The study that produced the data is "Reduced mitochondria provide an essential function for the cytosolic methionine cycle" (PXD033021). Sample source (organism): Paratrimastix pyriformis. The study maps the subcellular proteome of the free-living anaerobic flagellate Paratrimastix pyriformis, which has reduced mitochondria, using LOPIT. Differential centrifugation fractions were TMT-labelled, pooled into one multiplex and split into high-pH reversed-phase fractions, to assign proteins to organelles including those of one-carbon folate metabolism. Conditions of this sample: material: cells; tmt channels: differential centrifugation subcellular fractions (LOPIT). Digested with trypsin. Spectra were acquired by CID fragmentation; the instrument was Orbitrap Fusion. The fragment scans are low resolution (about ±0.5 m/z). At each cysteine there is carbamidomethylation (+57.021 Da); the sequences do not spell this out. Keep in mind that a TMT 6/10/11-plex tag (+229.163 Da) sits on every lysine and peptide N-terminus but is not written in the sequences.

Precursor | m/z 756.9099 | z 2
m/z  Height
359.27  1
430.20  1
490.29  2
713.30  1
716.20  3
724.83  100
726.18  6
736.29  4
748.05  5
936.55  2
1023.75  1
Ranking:
  EAM[+15.9949]AEFVNK (prob. 90%)
Modifications: oxidation on M3 | Monoisotopic mass: 1511.8060 Da | Precursor error: -0.5 ppm | Matched intensity: 9% | Cleavages seen: 3 of 8 | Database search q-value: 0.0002 | Observed mass: 1511.805 Da | Order not shown by the fragments: E1-A2, M3-E5, F6-V7, N8-K9
Matched peaks: y2 (490.29) | y4 (736.29) | b2 (430.20) | precursor-H2O++ (748.05)